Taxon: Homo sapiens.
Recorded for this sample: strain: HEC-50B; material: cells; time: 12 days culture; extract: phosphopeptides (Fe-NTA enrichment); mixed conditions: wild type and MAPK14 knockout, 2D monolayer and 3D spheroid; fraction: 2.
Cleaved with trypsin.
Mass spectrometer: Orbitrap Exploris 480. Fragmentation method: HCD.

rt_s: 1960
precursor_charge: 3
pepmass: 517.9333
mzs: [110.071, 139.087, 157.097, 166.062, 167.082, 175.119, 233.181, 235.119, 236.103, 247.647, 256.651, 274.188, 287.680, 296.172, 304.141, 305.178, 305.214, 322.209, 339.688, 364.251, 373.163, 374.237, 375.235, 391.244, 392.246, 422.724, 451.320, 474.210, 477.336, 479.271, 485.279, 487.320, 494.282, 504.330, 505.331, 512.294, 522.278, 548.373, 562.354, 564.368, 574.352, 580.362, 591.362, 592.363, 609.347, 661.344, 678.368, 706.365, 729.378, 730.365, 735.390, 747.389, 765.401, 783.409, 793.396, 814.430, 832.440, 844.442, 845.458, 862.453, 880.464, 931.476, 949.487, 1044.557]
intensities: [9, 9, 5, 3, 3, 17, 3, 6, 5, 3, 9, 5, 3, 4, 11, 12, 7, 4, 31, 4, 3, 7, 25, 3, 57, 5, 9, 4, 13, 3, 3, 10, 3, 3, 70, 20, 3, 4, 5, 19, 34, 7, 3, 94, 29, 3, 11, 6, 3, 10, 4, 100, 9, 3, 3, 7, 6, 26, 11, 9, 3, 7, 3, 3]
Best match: [+304.2071]-SLSPSS[+79.9663]PHTVR
Match probability: 0.95
Modifications: a TMTpro tag on the N-terminus and phosphorylation on S6; Molecular formula: C57[13C]7H108N17[15N]2O23P; Precursor mass error: +0.1 ppm; Backbone bonds with an ion: 8 of 10; From protein: Mucin-5B (MUC5B, Q9HC84); Species: Homo sapiens; Order not shown by the fragments: P4-S6
Marked peaks:
- y1, 175.119
- y2, 274.188
- y3, 375.235
- y4, 512.294
- y4++, 256.651
- y5, 609.347
- y5++, 305.178
- b1, 392.246
- b2, 505.331
- b3, 592.363
- y4-H2O, 494.282
- y4-H2O++, 247.647
- y5-H2O++, 296.172
- y6-H3PO4, 678.368
- y6-H3PO4++, 339.688
- y7-H3PO4, 765.401
- y8-H3PO4, 862.453
- y9-H3PO4, 949.487
- b2-H2O, 487.320
- b3-H2O, 574.352
- a1, 364.251
- a2, 477.336
- a3, 564.368
- parent-H3PO4+++, 485.279
- internal-PH, 235.119
- imm(H), 110.071
- whole tag, 305.214